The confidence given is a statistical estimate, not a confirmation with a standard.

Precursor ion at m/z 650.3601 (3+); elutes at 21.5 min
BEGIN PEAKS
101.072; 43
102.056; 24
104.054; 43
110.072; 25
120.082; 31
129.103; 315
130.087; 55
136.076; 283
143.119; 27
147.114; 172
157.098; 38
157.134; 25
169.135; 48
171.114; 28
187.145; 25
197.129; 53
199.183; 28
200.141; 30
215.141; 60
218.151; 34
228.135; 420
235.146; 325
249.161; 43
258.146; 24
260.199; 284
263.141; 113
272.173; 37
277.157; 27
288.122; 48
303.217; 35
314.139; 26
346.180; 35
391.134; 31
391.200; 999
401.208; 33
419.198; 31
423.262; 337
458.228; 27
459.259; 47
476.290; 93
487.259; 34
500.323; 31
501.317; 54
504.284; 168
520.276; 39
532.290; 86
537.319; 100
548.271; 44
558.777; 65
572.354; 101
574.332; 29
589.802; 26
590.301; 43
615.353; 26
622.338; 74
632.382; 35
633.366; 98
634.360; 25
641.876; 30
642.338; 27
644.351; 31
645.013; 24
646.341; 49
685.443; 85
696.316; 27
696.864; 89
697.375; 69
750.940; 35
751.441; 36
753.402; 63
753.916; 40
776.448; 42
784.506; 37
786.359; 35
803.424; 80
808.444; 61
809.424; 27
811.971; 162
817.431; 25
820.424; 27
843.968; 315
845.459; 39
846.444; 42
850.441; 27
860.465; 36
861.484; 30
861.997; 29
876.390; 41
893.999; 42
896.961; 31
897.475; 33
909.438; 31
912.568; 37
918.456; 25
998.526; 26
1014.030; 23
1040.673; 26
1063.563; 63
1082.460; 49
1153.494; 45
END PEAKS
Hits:
* YVADM[Oxidation]ELAKQVLATKPR	99%
Modifications: oxidation on M5 | Chemical formula: C86H145N23O26S | Monoisotopic mass: 1948.0452 Da | Cleavages seen: 10 of 16 | From protein: Uncharacterized ArCR, COG2043 (DEACI_1328, A0A8S0Y2D8)
Ion assignments:
y2 272.173
y4 501.317
y5 572.354
y6 685.443
y7 784.506
y8 912.568
y9 1040.673
y13^2 750.940
y14^2 808.444
y15^2 843.968
b2 263.141
y14-CH4SO^2 776.448
y15-CH4SO^2 811.971
a2 235.146
p-H2O^3 644.351
imm. Q 101.072
imm. E 102.056
imm. M 104.054
imm. Y 136.076
y13^2 13C 751.441

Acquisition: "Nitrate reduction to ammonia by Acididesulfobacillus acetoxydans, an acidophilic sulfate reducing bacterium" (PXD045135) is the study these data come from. In terms of species, the sample is from Acididesulfobacillus acetoxydans. Conditions of this sample: strain: DSM 29876; material: cells; medium: anoxic basal medium with glycerol and yeast extract; time: mid-exponential phase; treatment: sulfate as electron acceptor (20 mM sulfate). Digestion of the proteins employed trypsin. Note that the data were acquired on Orbitrap Exploris 480 with HCD fragmentation.